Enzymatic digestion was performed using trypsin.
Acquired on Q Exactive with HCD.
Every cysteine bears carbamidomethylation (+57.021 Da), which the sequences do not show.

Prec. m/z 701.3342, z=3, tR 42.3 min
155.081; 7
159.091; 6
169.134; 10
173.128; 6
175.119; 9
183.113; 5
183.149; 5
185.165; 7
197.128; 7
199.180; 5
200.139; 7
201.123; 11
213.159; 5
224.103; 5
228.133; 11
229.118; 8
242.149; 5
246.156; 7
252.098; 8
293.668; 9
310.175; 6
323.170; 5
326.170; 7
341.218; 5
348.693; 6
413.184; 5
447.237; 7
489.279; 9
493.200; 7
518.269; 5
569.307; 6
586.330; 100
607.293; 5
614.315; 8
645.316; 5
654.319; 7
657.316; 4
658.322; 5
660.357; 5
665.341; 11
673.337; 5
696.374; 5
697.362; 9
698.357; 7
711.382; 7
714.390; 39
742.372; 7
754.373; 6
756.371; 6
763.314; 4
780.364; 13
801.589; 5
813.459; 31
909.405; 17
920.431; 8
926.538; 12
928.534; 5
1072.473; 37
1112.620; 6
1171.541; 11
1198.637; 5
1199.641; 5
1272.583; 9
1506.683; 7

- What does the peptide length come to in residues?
  18 amino acid residues.

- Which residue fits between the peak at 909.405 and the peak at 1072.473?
  A residue mass of 163.063, that of tyrosine (Y), matches the observed gap of 163.068.

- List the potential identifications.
  NGPVEVSFTVYEDFAHYK [99%]

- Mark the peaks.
  252.10: b3-NH3 | 310.18: y2 | 326.17: internal PVE | 447.24: y3 | 518.27: y4 | 665.34: y5 | 780.36: y6 | 909.41: y7 | 1072.47: y8 | 1171.54: y9 | 1272.58: y10 | 1506.68: y12

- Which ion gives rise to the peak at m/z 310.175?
  The peak at m/z 310.175 belongs to y2, i.e. the last 2 residues (YK), charge 1+.